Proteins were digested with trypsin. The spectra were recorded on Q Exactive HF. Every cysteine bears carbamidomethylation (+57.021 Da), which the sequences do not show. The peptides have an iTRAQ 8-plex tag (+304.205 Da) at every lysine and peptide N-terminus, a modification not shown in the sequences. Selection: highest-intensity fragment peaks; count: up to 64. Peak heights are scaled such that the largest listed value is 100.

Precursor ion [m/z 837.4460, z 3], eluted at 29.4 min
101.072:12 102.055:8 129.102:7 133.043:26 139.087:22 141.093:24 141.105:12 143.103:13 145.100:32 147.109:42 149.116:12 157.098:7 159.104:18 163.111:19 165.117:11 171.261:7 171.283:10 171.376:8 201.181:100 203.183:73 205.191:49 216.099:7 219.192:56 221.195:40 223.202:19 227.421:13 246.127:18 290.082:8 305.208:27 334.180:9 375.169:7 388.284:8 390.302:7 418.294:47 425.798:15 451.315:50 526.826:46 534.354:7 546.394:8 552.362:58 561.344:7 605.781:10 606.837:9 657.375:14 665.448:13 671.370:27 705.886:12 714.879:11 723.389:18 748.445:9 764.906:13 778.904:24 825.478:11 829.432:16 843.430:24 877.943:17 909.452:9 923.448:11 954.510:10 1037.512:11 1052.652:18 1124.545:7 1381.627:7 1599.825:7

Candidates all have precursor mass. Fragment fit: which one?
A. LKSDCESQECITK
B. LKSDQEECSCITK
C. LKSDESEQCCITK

Which one? A, LKSDCESQECITK. Matched b and y ions stand at 15 for A, 10 for B and 10 for C.

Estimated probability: 0.99
Labelled peaks: y1 +K at 451.315; y2 +T at 552.362; y3 +I at 665.448; y4 +C at 825.478; y5 +E at 954.510; b1 +L at 418.294; b2++ +K at 425.798; b4 +SD at 1052.652; b4++ at 526.826; b5++ +C at 606.837; b6++ +E at 671.370; b7++ +S at 714.879; b8++ +Q at 778.904; b9++ +E at 843.430; b10++ +C at 923.448; y2-H2O at 534.354; b7-H2O++ at 705.886; a1 at 390.302; internal CIT at 375.169; imm Q at 101.072; imm E at 102.055; imm C(cam) at 133.043; whole tag at 305.208